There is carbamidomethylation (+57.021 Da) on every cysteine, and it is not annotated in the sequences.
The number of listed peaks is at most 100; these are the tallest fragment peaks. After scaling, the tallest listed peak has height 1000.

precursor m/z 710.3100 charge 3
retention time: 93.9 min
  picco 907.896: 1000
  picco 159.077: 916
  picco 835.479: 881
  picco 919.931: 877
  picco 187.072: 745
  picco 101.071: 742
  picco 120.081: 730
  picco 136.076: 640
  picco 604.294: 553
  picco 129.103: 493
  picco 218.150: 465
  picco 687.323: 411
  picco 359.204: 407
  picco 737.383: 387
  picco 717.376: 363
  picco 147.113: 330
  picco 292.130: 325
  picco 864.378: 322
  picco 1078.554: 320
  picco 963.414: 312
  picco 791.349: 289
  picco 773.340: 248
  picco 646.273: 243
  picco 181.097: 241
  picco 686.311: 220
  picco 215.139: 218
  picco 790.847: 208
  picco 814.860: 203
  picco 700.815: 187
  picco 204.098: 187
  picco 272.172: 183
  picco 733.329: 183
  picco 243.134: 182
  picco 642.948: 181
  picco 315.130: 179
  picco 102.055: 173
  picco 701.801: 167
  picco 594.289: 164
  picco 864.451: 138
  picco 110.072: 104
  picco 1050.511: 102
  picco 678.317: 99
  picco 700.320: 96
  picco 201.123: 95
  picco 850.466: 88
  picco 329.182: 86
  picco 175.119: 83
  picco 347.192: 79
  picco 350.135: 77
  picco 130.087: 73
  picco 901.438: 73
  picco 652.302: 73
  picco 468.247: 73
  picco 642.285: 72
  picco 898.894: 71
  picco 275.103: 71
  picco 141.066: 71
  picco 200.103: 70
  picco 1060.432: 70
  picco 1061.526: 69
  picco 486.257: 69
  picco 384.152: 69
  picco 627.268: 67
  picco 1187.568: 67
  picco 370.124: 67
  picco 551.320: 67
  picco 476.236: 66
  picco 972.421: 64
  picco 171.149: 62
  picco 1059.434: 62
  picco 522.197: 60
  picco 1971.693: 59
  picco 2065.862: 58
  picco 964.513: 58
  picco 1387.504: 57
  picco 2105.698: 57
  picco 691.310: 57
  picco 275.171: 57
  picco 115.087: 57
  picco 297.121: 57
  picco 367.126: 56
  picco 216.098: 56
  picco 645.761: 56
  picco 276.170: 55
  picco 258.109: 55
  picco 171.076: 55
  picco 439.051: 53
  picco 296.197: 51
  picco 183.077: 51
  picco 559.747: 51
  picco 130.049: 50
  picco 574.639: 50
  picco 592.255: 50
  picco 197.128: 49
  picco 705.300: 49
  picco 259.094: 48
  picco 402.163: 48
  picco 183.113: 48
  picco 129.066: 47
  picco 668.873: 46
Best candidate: DAQSFDYDHDAFLGAEEAK (prob. 0.99)
Chemical formula: C93H129N23O35 | Precursor error: +2.8 ppm | Share of listed intensity explained: 54% | Cleavages seen: 15 of 18 | From protein: Calumenin (CALU, O43852) | Species: Homo sapiens | Observed mass: 2127.908 Da
Peak identities:
imm. Q: 101.071
imm. E: 102.055
imm. H: 110.072
imm. F: 120.081
GA internal: 129.066
y1-H2O+: 129.103
y1-NH3+: 130.087
imm. Y: 136.076
y1+: 147.113
a2+: 159.077
b2+: 187.072
AQ internal: 200.103
y2-NH3+: 201.123
QS internal: 216.098
y2+: 218.150
GAE internal: 258.109
EE internal: 259.094
b3-H2O+: 297.121
b3+: 315.130
y3-H2O+: 329.182
y3+: 347.192
SFD internal: 350.135
b4-H2O+: 384.152
b4+: 402.163
y9++: 468.247
y4+: 476.236
y11++: 594.289
y6+: 604.294
y7+: 717.376
y13++: 733.329
y14++: 790.847
y14++ isotope: 791.349
y15++: 864.378
y8+: 864.451
y16-H2O++: 898.894
y16++: 907.896
y17-NH3++: 963.414
y10+: 1050.511
y11+: 1187.568

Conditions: The sample comes from Homo sapiens. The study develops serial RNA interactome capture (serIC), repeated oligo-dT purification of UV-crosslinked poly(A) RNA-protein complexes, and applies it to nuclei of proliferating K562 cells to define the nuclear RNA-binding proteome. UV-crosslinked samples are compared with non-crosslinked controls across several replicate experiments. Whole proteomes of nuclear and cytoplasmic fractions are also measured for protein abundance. Conditions of this sample: strain: K562; material: cytoplasmic fraction; extract: total protein; method: nanoLC-MS/MS Q Exactive Plus, data-dependent. Fragmentation = HCD.